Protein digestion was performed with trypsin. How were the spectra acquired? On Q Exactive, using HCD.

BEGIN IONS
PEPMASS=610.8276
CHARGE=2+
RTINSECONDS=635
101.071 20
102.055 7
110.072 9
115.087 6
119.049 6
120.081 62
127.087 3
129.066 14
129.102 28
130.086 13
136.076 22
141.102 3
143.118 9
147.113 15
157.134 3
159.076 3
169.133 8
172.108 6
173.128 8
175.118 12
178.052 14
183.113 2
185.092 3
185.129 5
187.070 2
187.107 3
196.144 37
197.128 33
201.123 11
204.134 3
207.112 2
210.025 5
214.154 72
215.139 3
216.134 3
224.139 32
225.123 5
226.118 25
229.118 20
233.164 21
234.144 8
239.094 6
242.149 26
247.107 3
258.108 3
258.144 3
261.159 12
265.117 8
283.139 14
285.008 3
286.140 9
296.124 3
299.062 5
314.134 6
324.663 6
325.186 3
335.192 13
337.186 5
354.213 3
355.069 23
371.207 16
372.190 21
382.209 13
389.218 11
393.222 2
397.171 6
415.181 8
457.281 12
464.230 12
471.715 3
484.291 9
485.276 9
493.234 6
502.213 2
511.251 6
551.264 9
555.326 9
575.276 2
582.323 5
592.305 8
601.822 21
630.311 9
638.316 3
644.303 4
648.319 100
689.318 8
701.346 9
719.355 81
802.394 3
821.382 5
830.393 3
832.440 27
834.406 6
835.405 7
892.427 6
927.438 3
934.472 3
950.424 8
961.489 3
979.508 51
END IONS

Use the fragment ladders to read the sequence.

Taking the precursor at m/z 610.8276 with its charge of 2+, we get a neutral mass of 1219.641 Da.

y-ion ladder, read starting at the C-terminus, from H2O plus a proton (19.018):
y1 147.113: +128.095 = K
y2 234.144: +87.031 = S
y3 335.192: +101.048 = T
y4 464.230: +129.038 = E
y5 551.264: +87.034 = S
y6 648.319: +97.055 = P
y7 719.355: +71.036 = A
y8 832.440: +113.085 = L/I
y9 979.508: +147.068 = F
Remaining mass between the last y ion and MH+: 241.14 = possibly L/I + Q (order not shown)

The b series goes from the N-terminus, and its starting value is a proton (1.007):
b2 242.149: +241.142 = possibly L/I + Q (order not shown)
b3 389.218: +147.069 = F

Reading, N- to C-terminus: (241.142 Da)FLAPSETSK (unresolved stretches are given as masses). Mass does not tell L from I, so L stands for either.

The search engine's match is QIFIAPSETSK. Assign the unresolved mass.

241.142 = QI (calculated 241.143)
The peptide's calculated mass is 1219.645 Da.

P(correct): 0.99
Matched peaks:
m/z 101.071: a1+
m/z 102.055: imm. E
m/z 120.081: imm. F
m/z 129.102: y1-H2O+
m/z 130.086: y1-NH3+
m/z 147.113: y1+
m/z 157.134: int. IA-CO
m/z 185.092: int. PS
m/z 185.129: int. IA
m/z 214.154: a2+
m/z 216.134: y2-H2O+
m/z 224.139: b2-H2O+
m/z 225.123: b2-NH3+
m/z 233.164: int. IF-CO
m/z 234.144: y2+
m/z 242.149: b2+
m/z 261.159: int. IF
m/z 296.124: int. PSE-H2O
m/z 314.134: int. PSE
m/z 324.663: y6++
m/z 335.192: y3+
m/z 371.207: b3-H2O+
m/z 372.190: b3-NH3+
m/z 389.218: b3+
m/z 415.181: int. PSET
m/z 464.230: y4+
m/z 484.291: b4-H2O+
m/z 485.276: b4-NH3+
m/z 502.213: int. PSETS
m/z 551.264: y5+
m/z 555.326: b5-H2O+
m/z 601.822: precursor-H2O++
m/z 630.311: y6-H2O+
m/z 648.319: y6+
m/z 701.346: y7-H2O+
m/z 719.355: y7+
m/z 832.440: y8+
m/z 961.489: y9-H2O+
m/z 979.508: y9+